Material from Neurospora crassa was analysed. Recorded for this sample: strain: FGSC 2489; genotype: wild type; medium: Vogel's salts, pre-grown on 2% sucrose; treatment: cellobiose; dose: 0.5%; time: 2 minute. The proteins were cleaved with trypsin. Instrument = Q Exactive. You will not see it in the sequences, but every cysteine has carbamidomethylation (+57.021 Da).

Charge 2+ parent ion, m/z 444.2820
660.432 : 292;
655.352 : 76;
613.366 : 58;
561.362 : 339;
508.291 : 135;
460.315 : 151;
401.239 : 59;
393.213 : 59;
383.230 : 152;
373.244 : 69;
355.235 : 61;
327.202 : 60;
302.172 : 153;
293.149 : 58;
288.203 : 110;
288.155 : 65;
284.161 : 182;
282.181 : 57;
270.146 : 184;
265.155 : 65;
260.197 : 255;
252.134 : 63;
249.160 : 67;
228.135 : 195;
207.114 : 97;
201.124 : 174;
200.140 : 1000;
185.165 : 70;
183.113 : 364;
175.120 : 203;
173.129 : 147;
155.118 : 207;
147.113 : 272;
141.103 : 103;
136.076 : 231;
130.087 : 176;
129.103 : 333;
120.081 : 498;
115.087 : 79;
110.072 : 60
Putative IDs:
1. NLVTSLIK, probability 99%
Monoisotopic mass: 886.5488 Da | Precursor error: +0.8 ppm | Explained intensity: 53% | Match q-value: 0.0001 | Protein match: Large ribosomal subunit protein bL17m (mrpl8, Q1K8C8) | Location: 24-31
Peak assignments:
129.103  y1-H2O
130.087  y1-NH3
147.113  y1
200.140  a2
228.135  b2
260.197  y2
270.146  VTS-H2O internal
284.161  TSL-H2O internal
288.155  VTS internal
302.172  TSL internal
327.202  b3
401.239  LVTS internal
460.315  y4
561.362  y5
660.432  y6